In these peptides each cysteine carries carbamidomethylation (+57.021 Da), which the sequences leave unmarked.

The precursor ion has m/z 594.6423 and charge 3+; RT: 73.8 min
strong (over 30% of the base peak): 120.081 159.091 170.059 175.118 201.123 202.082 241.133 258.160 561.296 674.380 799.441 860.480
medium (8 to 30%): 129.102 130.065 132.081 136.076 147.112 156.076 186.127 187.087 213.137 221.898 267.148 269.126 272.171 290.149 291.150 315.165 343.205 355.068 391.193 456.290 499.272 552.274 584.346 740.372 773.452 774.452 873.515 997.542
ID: WVQEELHSVLGLSER
ID confidence: 99%
Calculated mass: 1780.9108 Da | Mass error: -3.2 ppm | Intensity explained: 35% | Bonds covered: 7 of 14 | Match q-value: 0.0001
Peak labels: [(175.12, "y1 +R"), (391.19, "y3 +SE"), (561.30, "y5 +GL"), (674.38, "y6 +L"), (773.45, "y7 +V"), (860.48, "y8 +S"), (997.54, "y9 +H"), (499.27, "y9^2"), (740.37, "y13-NH3^2"), (258.16, "a2"), (159.09, "immonium W")]

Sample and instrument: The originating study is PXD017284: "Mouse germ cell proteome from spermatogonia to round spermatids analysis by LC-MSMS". Origin (species): Mus musculus. Lysis in urea/thiourea/SDS buffer, DTT reduction, IAM alkylation, trypsin digestion; high-pH reversed-phase fractionation into five fractions; Ultimate 3000 nanoLC with Q Exactive HF data-dependent MS/MS. Recorded for this sample: material: male germ cells; fraction: fraction 3. Enzyme used for proteolysis: trypsin. Measured on Q Exactive HF (HCD).